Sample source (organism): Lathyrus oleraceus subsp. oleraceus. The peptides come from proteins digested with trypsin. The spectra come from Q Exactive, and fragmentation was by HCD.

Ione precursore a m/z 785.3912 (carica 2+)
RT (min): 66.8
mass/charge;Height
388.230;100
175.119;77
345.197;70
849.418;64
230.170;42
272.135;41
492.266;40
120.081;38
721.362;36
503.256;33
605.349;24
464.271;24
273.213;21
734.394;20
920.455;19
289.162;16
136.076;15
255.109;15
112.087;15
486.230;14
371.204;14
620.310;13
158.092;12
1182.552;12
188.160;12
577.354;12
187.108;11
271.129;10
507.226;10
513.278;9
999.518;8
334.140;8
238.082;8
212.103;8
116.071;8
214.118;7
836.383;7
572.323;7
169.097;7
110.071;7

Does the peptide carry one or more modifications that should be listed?
Reportable modification: yes; a TMT 6/10/11-plex tag on the N-terminus and deamidation on N8.

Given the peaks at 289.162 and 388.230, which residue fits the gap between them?
Between the peaks lies a gap of 99.068, matching valine (V), for which the residue mass is 99.068.

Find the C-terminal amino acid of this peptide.
Arginine, written R.

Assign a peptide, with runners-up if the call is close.
(tmt)-DFLEDAFN(deam)VNR [99%]

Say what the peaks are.
  112.087 imm R-NH3
  120.081 imm F
  158.092 y1-NH3
  175.119 y1
  214.118 int VN
  230.170 cleaved tag
  272.135 y2-NH3
  289.162 y2
  334.140 int DAF
  345.197 b1
  371.204 y3-NH3
  388.230 y3
  464.271 a2
  486.230 y4-NH3
  492.266 b2
  503.256 y4
  577.354 a3
  605.349 b3
  721.362 y6
  734.394 b4
  836.383 y7
  849.418 b5
  920.455 b6
  1182.552 b8

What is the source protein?
Legumin A2 (LEGA2, P15838, Pisum sativum), residues 219 to 229 (shared; other genes: 4).

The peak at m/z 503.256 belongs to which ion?
m/z 503.256 is due to y4, that is, the last 4 residues (NVNR), charge 1+.